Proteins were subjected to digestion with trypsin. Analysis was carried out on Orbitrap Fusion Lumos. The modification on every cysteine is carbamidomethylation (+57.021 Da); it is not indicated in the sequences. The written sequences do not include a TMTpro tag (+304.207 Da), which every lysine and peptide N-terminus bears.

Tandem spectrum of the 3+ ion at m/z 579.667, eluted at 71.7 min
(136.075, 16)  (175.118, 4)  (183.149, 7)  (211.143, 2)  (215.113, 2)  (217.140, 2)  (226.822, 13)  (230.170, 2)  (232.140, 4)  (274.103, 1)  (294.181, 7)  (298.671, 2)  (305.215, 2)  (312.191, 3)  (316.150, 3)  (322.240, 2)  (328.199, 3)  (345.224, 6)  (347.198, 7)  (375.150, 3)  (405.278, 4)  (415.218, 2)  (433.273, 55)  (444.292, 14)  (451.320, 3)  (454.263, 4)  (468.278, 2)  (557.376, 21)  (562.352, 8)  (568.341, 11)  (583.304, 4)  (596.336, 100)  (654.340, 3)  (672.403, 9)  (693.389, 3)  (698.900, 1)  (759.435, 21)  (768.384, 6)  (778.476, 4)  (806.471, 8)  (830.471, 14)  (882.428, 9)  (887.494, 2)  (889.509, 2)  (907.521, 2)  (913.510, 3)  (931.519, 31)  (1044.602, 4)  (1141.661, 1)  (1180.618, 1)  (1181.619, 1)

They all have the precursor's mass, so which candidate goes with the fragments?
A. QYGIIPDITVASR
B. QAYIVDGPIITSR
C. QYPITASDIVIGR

Result: C, QYPITASDIVIGR. Matched b and y ions: 4 for A, 2 for B and 17 for C.

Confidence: 99%
Assigned peaks:
136.075  Y immonium
175.118  y1
183.149  PI-CO internal
211.143  PI internal
215.113  y2-NH3
232.140  y2
274.103  ASD internal
294.181  PIT-H2O internal
305.215  whole tag
312.191  PIT internal
316.150  SDI internal
328.199  y3-NH3
345.224  y3
375.150  TASD internal
405.278  a1
415.218  SDIV internal
433.273  b1
444.292  y4
557.376  y5
568.341  a2
596.336  b2
672.403  y6
693.389  b3
759.435  y7
778.476  a4
806.471  b4
830.471  y8
889.509  b5-H2O
907.521  b5
913.510  y9-H2O
931.519  y9
1044.602  y10
1141.661  y11
1180.618  b8
1181.619  b8 13C